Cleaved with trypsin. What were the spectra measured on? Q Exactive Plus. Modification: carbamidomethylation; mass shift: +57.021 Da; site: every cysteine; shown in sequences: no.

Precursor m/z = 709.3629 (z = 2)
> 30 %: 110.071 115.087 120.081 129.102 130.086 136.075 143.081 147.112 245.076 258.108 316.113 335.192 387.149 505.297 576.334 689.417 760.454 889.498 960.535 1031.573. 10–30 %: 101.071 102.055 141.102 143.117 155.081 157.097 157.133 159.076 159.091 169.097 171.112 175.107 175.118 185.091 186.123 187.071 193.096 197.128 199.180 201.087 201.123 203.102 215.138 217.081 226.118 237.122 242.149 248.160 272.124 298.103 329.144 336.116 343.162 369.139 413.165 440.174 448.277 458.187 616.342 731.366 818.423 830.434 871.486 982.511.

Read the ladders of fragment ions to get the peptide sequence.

With a charge of 2+, the precursor at m/z 709.3629 amounts to 1416.711 Da as a neutral molecule.

y ladder, read from the C-terminal end, beginning with water plus a proton (19.018):
y1 147.112: +128.094 = K
y2 248.160: +101.048 = T
y3 335.192: +87.032 = S
y4 448.277: +113.085 = L/I
y5 505.297: +57.020 = G
y6 576.334: +71.037 = A
y7 689.417: +113.083 = L/I
y8 760.454: +71.037 = A
y9 889.498: +129.044 = E
y10 960.535: +71.037 = A
y11 1031.573: +71.038 = A
Step from the last y ion to MH+: 386.15 = a gap, not read here

Reading from the N-terminal end, the b series starts at a proton (1.007):
b2 143.081: +142.074 = perhaps A + A
b3 258.108: +115.027 = D
b4 387.149: +129.041 = E
b5 458.187: +71.038 = A

So far the sequence reads {142.074}DEAAEALAGLSTK, with masses in place of the unread parts. I and L are not distinguished.

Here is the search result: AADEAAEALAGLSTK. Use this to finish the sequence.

142.074: AA, 142.074 by calculation
Whole peptide: calculated 1416.710 Da, measured 1416.711.

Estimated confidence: 0.99
Labelled peaks:
mz,ion
102.055,imm. E
115.087,a2
129.102,y1-H2O
130.086,y1-NH3
143.081,b2
143.117,GL-CO internal
147.112,y1
159.076,AD-CO internal
171.112,GL internal
187.071,AD internal
201.087,EA internal
201.123,LS internal
217.081,DE-CO internal
242.149,LAG internal
245.076,DE internal
248.160,y2
258.108,b3
272.124,EAA internal
298.103,ADE-H2O internal
316.113,ADE internal
335.192,y3
343.162,AAEA internal
369.139,b4-H2O
387.149,b4
440.174,b5-H2O
448.277,y4
458.187,b5
505.297,y5
576.334,y6
689.417,y7
760.454,y8
871.486,y9-H2O
889.498,y9
960.535,y10
1031.573,y11